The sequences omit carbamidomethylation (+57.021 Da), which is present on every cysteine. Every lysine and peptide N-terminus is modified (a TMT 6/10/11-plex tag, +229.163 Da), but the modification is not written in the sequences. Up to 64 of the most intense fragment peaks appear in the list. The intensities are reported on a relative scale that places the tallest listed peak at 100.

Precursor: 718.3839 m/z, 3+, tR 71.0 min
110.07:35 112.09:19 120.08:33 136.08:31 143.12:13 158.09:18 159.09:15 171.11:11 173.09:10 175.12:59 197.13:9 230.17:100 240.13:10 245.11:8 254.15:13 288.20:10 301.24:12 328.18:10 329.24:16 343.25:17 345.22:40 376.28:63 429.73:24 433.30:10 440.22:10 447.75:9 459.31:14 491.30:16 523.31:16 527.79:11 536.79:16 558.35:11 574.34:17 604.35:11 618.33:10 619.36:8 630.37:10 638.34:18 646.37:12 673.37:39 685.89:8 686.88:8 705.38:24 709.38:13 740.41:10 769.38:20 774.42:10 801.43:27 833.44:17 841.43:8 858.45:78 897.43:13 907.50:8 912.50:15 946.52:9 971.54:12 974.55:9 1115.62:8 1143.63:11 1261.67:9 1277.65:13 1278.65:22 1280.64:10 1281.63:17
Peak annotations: y1 376.28; y2 523.31; y3 638.34; y4 769.38; y5 897.43; b1 329.24; b4 558.35; b5 673.37; b6 801.43; b7 858.45; b8 971.54; b10 1143.63; y2-CH4SO 459.31; y3-CH4SO 574.34; y4-CH4SO 705.38; y5-CH4SO 833.44; y5-H2O^2 440.22; y6-CH4SO 946.52; b7-NH3 841.43; a1 301.24; a10 1115.62; intact tag 230.17
Ranking:
#1 VAGTDQGITALQMDM(ox)K - secure, 99%
Chemical formula: C85[13C]8H159N21[15N]2O30S2
Monoisotopic mass: 2152.1274 Da
Mass error: +1.2 ppm
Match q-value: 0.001

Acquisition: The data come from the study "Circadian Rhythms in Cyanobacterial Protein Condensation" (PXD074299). Sample source (organism): Synechococcus elongatus PCC 7942 = FACHB-805. Sample details: strain: PCC 7942; time: dawn; extract: insoluble pellet fraction. Cleavage enzyme: trypsin. Fragmentation by HCD; spectra measured on Orbitrap Fusion Lumos.